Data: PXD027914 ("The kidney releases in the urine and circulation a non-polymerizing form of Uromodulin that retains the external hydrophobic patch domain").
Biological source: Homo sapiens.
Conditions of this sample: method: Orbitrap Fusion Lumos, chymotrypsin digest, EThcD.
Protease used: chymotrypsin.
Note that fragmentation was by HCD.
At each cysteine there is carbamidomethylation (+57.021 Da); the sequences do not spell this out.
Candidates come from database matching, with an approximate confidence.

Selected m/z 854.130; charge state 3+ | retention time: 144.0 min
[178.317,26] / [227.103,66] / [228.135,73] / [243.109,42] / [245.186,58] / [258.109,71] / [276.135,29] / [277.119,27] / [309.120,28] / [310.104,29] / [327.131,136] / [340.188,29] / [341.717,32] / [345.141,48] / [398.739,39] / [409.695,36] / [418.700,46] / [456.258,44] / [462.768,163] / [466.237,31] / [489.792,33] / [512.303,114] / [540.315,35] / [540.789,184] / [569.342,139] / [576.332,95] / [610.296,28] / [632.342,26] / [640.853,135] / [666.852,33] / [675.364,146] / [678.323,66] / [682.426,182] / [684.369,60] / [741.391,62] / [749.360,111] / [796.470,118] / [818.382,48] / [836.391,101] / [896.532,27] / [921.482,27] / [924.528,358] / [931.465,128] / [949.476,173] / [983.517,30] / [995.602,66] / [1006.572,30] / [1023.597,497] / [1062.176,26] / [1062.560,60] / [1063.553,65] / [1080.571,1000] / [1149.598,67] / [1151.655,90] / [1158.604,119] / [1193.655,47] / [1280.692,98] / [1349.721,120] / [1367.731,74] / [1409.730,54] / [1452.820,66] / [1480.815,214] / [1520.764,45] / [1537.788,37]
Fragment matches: 245.186 (y2 +IL), 540.315 (y5 +HAS), 741.391 (y7 +SN), 983.517 (y9 +EL), 1080.571 (y10 +P), 540.789 (y10++), 1193.655 (y11 +L), 1409.730 (y13 +ES), 1537.788 (y14 +Q), 456.258 (b4), 569.342 (b5 +I), 682.426 (b6 +L), 341.717 (b6++), 796.470 (b7 +N), 398.739 (b7++), 924.528 (b8 +Q), 462.768 (b8++), 1023.597 (b9 +V), 512.303 (b9++), 1151.655 (b10 +Q), 576.332 (b10++), 1280.692 (b11 +E), 640.853 (b11++), 1367.731 (b12 +S), 684.369 (b12++), 1480.815 (b13 +L), 1158.604 (b21++), 1062.560 (y10-H2O), 1063.553 (y10-NH3), 1520.764 (y14-NH3), 931.465 (y17-NH3++), 1006.572 (b9-NH3), 632.342 (b11-NH3++), 1349.721 (b12-H2O), 675.364 (b12-H2O++), 1149.598 (b21-H2O++), 896.532 (a8), 995.602 (a9), 1452.820 (a13), 227.103 (PE internal), 228.135 (LN internal), 243.109 (NQ internal), 258.109 (QE internal), 327.131 (QES-H2O internal), 340.188 (LPE internal), 345.141 (QES internal), 678.323 (PELSNH internal)
Candidates:
1) RGIEILNQVQESLPELSNHASIL, 99%
Intensity explained: 87%; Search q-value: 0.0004